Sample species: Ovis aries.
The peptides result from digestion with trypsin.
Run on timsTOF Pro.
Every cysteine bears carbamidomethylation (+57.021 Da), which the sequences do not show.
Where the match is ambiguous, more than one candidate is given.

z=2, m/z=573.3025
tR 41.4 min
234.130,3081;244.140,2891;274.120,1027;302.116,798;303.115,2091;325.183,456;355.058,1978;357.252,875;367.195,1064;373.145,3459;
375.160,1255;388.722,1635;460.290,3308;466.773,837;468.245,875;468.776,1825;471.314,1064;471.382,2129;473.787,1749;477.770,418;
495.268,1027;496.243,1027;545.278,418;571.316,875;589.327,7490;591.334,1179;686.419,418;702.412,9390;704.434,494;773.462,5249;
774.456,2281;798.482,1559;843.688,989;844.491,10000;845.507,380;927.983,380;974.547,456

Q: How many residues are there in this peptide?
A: A total of 10 residues.

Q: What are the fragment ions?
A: 274.12 (a2) | 302.12 (b2) | 460.29 (y4) | 477.77 (y9-H2O 2+) | 571.32 (y5-H2O) | 589.33 (y5) | 702.41 (y6) | 773.46 (y7) | 844.49 (y8)

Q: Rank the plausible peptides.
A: (ac)-MQAALEITAR
Assignment confidence: near certain, 99%

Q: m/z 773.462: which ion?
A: Assignment for m/z 773.462: y7, i.e. the last 7 residues (ALEITAR), charge 1+.

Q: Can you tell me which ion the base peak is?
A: What appears at m/z 844.491 is y8, namely the last 8 residues (AALEITAR), charge 1+.

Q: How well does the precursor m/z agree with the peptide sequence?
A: Compared with the calculated m/z (573.3028), the error amounts to -0.5 ppm.

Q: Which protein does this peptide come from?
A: Coiled-coil-helix-coiled-coil-helix domain containing 5 (CHCHD5, A0AC11AR58), residues 1 to 10.